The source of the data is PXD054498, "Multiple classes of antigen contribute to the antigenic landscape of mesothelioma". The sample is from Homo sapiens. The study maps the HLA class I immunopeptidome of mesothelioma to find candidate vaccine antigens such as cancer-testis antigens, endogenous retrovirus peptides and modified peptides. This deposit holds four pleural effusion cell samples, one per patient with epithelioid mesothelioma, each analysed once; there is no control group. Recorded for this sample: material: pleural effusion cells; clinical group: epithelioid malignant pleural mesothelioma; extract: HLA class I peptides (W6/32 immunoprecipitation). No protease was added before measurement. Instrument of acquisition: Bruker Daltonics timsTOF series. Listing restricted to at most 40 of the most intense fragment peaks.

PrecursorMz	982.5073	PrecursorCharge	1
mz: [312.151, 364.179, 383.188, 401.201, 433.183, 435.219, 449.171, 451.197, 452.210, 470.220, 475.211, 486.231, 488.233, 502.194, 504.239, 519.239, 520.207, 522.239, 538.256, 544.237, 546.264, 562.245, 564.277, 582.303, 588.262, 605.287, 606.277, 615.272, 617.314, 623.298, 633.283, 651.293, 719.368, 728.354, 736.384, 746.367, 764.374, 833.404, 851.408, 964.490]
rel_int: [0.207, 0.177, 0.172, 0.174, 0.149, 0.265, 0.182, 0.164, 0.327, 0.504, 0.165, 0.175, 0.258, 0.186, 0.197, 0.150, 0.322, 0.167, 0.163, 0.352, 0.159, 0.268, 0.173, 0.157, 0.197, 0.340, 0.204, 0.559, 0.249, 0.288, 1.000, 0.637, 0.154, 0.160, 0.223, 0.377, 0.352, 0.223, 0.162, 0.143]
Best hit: ESIASYLSL (99%)
Formula: C44H71N9O16; Protein: Src-like-adapter (SLA, Q13239); Position in protein: 231-239; Taxon: Homo sapiens; Residues whose order the peaks leave open: E1-A4
Ions assigned: int. SYL = 364.179, b4-H2O = 383.188, b4 = 401.201, int. IASY = 435.219, b5-H2O = 470.220, b5 = 488.233, y5 = 582.303, a6 = 623.298, b6-H2O = 633.283, b6 = 651.293, a7 = 736.384, b7-H2O = 746.367, b7 = 764.374, b8-H2O = 833.404, b8 = 851.408, precursor-H2O = 964.490